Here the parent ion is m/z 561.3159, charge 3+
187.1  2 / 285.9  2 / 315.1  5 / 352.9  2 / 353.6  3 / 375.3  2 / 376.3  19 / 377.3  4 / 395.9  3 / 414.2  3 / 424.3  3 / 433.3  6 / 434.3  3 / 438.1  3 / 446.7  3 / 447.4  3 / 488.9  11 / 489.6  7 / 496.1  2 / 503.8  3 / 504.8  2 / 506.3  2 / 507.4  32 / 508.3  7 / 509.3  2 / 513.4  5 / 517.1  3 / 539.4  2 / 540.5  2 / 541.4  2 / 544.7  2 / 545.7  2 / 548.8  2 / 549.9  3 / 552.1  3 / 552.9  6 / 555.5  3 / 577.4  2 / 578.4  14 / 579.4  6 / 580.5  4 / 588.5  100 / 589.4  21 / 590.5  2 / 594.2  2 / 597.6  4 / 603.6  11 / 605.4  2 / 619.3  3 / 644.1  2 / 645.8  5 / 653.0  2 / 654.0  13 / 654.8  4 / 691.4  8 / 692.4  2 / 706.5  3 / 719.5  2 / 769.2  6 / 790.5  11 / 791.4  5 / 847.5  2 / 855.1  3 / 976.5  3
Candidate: [+229.1629]-FGGTVVGEQAMK[+229.1629]
Match confidence: almost certain, 99%
Modified residues: a TMT 6/10/11-plex tag on the N-terminus and a TMT 6/10/11-plex tag on K12 | Protein match: Integrin alpha-6 (ITGA6, P23229) | Neutral mass: 1680.926 Da | Peptide ends: one end was not made by the enzyme
Peaks accounted for: 376.3 is y1+; 507.4 is y2+; 578.4 is y3+; 706.5 is y4+; 691.4 is b5+; 790.5 is b6+; 395.9 is b6++; 847.5 is b7+; 424.3 is b7++; 976.5 is b8+; 488.9 is b8++; 552.9 is b9++; 588.5 is b10++; 654.0 is b11++; 508.3 is y2+ iso1; 692.4 is b5+ iso1; 791.4 is b6+ iso1

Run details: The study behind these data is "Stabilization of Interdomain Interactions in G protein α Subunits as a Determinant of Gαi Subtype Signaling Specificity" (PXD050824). In terms of species, the sample is from Homo sapiens. The protein sample was treated with trypsin for digestion. Acquisition details: instrument Orbitrap Fusion, fragmentation CID. Fragment m/z values are accurate only to about 0.5.